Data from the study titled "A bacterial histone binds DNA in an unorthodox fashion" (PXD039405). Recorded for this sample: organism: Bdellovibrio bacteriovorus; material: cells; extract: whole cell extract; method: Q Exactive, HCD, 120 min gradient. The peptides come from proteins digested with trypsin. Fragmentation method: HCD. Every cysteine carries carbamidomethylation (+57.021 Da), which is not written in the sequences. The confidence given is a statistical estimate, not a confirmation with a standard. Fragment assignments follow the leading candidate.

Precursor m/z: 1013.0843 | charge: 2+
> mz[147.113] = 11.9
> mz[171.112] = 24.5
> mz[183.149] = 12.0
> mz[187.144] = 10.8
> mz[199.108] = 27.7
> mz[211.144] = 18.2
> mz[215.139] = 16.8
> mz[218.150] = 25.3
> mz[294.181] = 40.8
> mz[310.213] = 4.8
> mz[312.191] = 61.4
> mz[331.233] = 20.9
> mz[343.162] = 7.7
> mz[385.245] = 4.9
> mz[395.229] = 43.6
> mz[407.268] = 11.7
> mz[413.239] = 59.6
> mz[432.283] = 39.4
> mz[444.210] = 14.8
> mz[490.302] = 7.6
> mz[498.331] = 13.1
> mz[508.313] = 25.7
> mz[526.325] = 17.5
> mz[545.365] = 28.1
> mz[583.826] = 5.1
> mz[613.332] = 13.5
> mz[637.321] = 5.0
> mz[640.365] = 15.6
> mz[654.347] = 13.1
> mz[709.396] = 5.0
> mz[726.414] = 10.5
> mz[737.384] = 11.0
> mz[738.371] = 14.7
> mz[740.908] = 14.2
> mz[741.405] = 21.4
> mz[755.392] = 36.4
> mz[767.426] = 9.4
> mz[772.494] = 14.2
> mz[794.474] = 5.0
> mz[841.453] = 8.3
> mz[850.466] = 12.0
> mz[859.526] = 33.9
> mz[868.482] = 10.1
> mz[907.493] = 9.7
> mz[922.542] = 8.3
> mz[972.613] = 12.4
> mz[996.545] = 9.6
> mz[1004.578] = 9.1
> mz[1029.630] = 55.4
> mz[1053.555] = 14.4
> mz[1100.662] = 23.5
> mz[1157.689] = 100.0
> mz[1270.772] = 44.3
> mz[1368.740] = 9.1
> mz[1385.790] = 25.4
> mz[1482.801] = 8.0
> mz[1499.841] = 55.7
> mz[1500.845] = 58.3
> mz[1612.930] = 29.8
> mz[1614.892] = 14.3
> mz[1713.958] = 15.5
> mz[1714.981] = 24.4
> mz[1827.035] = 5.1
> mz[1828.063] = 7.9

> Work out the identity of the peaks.
147.113 y(1) | 218.150 y(2) | 331.233 y(3) | 432.283 y(4) | 545.365 y(5) | 772.494 y(7) | 859.526 y(8) | 972.613 y(9) | 1029.630 y(10) | 1100.662 y(11) | 1157.689 y(12) | 1270.772 y(13) | 1385.790 y(14) | 1499.841 y(15) | 1612.930 y(16) | 1713.958 y(17) | 1827.035 y(18) | 199.108 b(2) | 312.191 b(3) | 413.239 b(4) | 526.325 b(5) | 640.365 b(6) | 755.392 b(7) | 868.482 b(8) | 996.545 b(10) | 1053.555 b(11) | 1482.801 y(15)-NH3 | 294.181 b(3)-H2O | 395.229 b(4)-H2O | 508.313 b(5)-H2O | 737.384 b(7)-H2O | 738.371 b(7)-NH3 | 850.466 b(8)-H2O | 907.493 b(9)-H2O | 171.112 a(2) | 385.245 a(4) | 498.331 a(5) | 1004.578 precursor-NH3²⁺ | 183.149 int(PL-CO) | 187.144 int(LT-CO) | 211.144 int(PL) | 215.139 int(LT) | 343.162 int(LND) | 444.210 int(TLND) | 654.347 int(PLTLND) | 1500.845 y(15) isotope

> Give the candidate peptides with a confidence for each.
  TPLTLNDLGAGLSNILTLAK, 99%

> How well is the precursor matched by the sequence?
The calculated m/z comes out at 1013.0832, for an error of +1.1 ppm.

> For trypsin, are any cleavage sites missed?
No site was missed.

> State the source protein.
Uncharacterized protein (Bd2680, Q6MJT8, Bdellovibrio bacteriovorus), residues 173 to 192.